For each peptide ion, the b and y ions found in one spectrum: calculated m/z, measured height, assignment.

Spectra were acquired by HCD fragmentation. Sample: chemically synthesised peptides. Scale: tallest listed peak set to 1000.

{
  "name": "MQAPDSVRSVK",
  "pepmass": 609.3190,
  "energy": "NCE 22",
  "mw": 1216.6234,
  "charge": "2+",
  "mz": [147.113,260.106,331.143,333.213,428.196,444.251,479.769,486.732,489.314,536.266,543.223,543.799,675.415,887.495,958.532,972.457,1071.525,1086.590],
  "intensity": [100,670,730,30,20,130,560,20,40,120,90,210,150,1000,620,30,120,30],
  "assignment": ["y1","b2","b3","y3","b4","y8²⁺","y9²⁺","b9²⁺","y4","b10²⁺","b5","y10²⁺","y6","y8","y9","b9","b10","y10"]
}

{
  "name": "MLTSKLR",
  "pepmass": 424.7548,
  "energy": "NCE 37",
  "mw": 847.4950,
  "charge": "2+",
  "mz": [175.119,245.132,252.169,288.203,302.692,346.180,359.235,416.298,503.330,604.378,717.462],
  "intensity": [270,80,30,90,70,20,30,90,350,1000,270],
  "assignment": ["y1","b2","y4²⁺","y2","y5²⁺","b3","y6²⁺","y3","y4","y5","y6"]
}

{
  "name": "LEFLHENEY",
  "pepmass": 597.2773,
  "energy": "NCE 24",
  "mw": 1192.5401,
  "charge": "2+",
  "mz": [182.081,243.134,311.124,390.202,425.167,442.219,476.214,503.286,506.740,540.735,554.209,640.345,691.268,769.388,804.352,883.431,951.421,1012.473,1080.463],
  "intensity": [830,1000,60,100,20,60,50,20,380,10,10,50,90,40,60,120,440,380,100],
  "assignment": ["y1","b2","y2","b3","y3","b7²⁺","y7²⁺","b4","b8²⁺","y8²⁺","y4","b5","y5","b6","y6","b7","y7","b8","y8"]
}

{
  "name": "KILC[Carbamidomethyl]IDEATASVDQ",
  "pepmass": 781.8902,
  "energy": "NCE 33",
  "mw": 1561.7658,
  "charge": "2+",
  "mz": [147.076,242.186,262.103,355.270,361.172,436.731,448.204,472.250,515.301,519.241,522.773,601.808,620.289,628.385,743.412,872.455,943.492,1044.539,1115.577,1202.609,1301.677,1416.704],
  "intensity": [590,20,1000,70,60,20,50,20,60,20,50,20,20,100,90,90,170,80,80,60,30,30],
  "assignment": ["y1","b2","y2","b3","y3","b7²⁺","y4","b8²⁺","b4","y5","b9²⁺","b11²⁺","y6","b5","b6","b7","b8","b9","b10","b11","b12","b13"]
}

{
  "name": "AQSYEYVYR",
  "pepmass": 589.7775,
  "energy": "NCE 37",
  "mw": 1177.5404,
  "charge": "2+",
  "mz": [175.119,200.103,287.135,338.182,437.251,600.314,729.357,892.420,979.452],
  "intensity": [260,360,70,130,110,390,270,250,1000],
  "assignment": ["y1","b2","b3","y2","y3","y4","y5","y6","y7"]
}

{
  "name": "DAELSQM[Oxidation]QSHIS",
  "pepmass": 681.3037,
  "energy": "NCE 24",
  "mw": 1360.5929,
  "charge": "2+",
  "mz": [187.071,219.134,316.114,356.193,423.692,429.198,443.225,467.208,516.230,523.750,571.283,572.240,588.272,623.790,628.782,644.289,718.319,791.324,846.377,919.383,933.409,1006.415,1046.494,1143.474,1175.536],
  "intensity": [340,40,1000,90,30,290,120,80,130,290,140,80,190,20,90,40,210,60,200,30,870,20,250,30,40],
  "assignment": ["b2","y2","b3","y3","y7²⁺","b4","y4","y8²⁺","b5","y9²⁺","y5","b10²⁺","y10²⁺","y11²⁺","b11²⁺","b6","y6","b7","y7","b8","y8","b9","y9","b10","y10"]
}

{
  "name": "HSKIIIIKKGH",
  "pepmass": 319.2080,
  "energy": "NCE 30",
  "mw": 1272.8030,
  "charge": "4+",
  "mz": [156.077,177.100,213.098,225.098,233.642,290.184,291.690,341.193,346.726,348.232,353.193,404.774,466.277,469.288,579.361,582.372,692.445,695.456],
  "intensity": [800,60,900,1000,160,70,160,790,60,370,440,200,200,820,180,790,80,170],
  "assignment": ["y1","b3²⁺","y2","b2","b4²⁺","b5²⁺","y5²⁺","y3","b6²⁺","y6²⁺","b3","y7²⁺","b4","y4","b5","y5","b6","y6"]
}

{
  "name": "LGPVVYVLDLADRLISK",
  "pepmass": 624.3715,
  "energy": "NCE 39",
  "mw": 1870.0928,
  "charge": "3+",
  "mz": [147.113,171.113,234.145,268.166,347.229,367.234,458.285,460.313,466.302,515.798,572.340,616.414,621.874,629.366,703.406,731.441,752.940,802.478,879.512,915.562,1030.589,1143.673,1242.742,1405.805,1504.873],
  "intensity": [250,125,602,114,57,57,193,45,34,91,205,330,239,34,443,193,375,614,57,682,943,1000,477,318,102],
  "assignment": ["y1","b2","y2","b3","y3","b4","y8²⁺","y4","b5","y9²⁺","y10²⁺","y5","y11²⁺","b6","y12²⁺","y6","y13²⁺","y7","y16²⁺","y8","y9","y10","y11","y12","y13"]
}

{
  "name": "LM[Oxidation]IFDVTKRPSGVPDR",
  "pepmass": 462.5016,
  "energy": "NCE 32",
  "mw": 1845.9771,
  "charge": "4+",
  "mz": [175.119,194.103,261.127,290.146,364.190,371.544,374.211,387.199,404.567,442.241,442.909,486.267,491.932,506.288,521.279,529.626,543.289,556.812,558.296,578.638,606.346,609.339,630.321,636.306,663.860,681.366,727.373,737.394,793.936],
  "intensity": [330,180,260,50,20,60,80,470,140,80,70,20,290,270,10,310,10,660,10,240,330,10,10,70,770,20,100,1000,70],
  "assignment": ["y1","y3²⁺","b2","y2","y7²⁺","y10³⁺","b3","y3","y11³⁺","y8²⁺","y12³⁺","y4","y13³⁺","y9²⁺","b4","y14³⁺","y5","y10²⁺","b15³⁺","y15³⁺","y11²⁺","b10²⁺","y6","b5","y12²⁺","b12²⁺","y7","y13²⁺","y14²⁺"]
}

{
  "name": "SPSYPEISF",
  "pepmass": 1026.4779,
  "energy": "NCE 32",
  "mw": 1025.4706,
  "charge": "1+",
  "mz": [166.086,185.092,253.118,272.124,366.202,435.187,495.245,532.240,592.298,661.283,755.361,774.367,861.399,939.446],
  "intensity": [62,474,289,557,206,299,31,52,1000,299,134,113,21,21],
  "assignment": ["y1","b2","y2","b3","y3","b4","y4","b5","y5","b6","y6","b7","b8","y8"]
}

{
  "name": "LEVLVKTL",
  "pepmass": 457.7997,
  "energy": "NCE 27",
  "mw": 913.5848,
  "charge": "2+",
  "mz": [132.102,233.150,243.134,287.202,336.736,342.202,361.245,455.286,460.313,554.355,573.397,672.465,783.497,801.508],
  "intensity": [40,80,1000,20,60,230,280,50,260,30,310,800,70,180],
  "assignment": ["y1","y2","b2","y5²⁺","y6²⁺","b3","y3","b4","y4","b5","y5","y6","b7","y7"]
}

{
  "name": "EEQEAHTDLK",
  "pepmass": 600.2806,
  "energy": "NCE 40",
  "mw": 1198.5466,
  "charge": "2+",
  "mz": [147.113,259.092,260.197,375.224,476.271,613.330,684.367,813.410,940.364],
  "intensity": [1000,110,950,100,370,250,220,220,80],
  "assignment": ["y1","b2","y2","y3","y4","y5","y6","y7","b8"]
}

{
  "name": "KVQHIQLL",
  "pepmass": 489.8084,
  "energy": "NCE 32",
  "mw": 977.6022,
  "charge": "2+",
  "mz": [132.102,228.171,245.186,247.148,303.690,312.197,356.229,367.719,373.245,424.261,493.288,606.372,623.388,734.431,751.446,847.515,850.515],
  "intensity": [110,20,320,20,50,110,70,1000,70,570,220,340,120,440,40,80,50],
  "assignment": ["y1","b2","y2","b4²⁺","b5²⁺","y5²⁺","b3","b6²⁺","y3","b7²⁺","b4","b5","y5","b6","y6","b7","y7"]
}